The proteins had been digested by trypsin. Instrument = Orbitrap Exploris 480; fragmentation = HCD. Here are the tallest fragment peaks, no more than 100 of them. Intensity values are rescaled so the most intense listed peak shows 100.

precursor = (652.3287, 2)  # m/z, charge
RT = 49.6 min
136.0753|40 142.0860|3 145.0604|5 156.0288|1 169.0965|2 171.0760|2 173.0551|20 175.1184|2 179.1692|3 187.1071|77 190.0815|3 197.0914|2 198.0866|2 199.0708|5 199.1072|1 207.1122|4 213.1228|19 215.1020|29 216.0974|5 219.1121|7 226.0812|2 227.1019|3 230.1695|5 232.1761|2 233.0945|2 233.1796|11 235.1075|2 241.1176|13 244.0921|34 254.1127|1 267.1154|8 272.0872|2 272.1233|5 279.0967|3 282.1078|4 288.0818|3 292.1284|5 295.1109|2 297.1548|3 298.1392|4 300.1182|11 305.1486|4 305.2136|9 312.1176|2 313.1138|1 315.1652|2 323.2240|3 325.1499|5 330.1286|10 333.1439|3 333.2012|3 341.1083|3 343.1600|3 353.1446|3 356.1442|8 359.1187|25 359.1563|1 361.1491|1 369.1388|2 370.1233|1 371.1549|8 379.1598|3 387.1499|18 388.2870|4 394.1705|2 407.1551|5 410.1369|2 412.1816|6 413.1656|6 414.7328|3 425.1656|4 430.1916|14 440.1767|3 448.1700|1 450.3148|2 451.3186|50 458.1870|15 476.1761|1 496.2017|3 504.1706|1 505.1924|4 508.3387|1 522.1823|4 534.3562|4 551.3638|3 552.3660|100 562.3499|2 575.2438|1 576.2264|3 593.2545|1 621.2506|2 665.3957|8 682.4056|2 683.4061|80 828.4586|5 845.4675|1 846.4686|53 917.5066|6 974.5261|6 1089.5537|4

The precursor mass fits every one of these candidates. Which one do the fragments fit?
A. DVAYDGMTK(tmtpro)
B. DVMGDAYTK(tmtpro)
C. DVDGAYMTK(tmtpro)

Answer: C
The counts of b and y ions that match are 6 for A, 4 for B and 12 for C.

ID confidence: near certain
Fragment ions:
451.3186: y1 +K(tmtpro)
552.3660: y2 +T
683.4061: y3 +M
846.4686: y4 +Y
917.5066: y5 +A
974.5261: y6 +G
1089.5537: y7 +D
215.1020: b2 +DV
330.1286: b3 +D
387.1499: b4 +G
458.1870: b5 +A
621.2506: b6 +Y
534.3562: y2-H2O
665.3957: y3-H2O
828.4586: y4-H2O
414.7328: y4-H2O++
197.0914: b2-H2O
312.1176: b3-H2O
369.1388: b4-H2O
440.1767: b5-H2O
187.1071: a2
359.1563: a4
430.1916: a5
593.2545: a6
145.0604: int DG-CO
173.0551: int DG
207.1122: int AY-CO
233.0945: int MT
235.1075: int AY
244.0921: int DGA
267.1154: int YM-CO
272.1233: int VDG
292.1284: int GAY
295.1109: int YM
343.1600: int VDGA
407.1551: int DGAY
136.0753: imm Y
305.2136: tag ion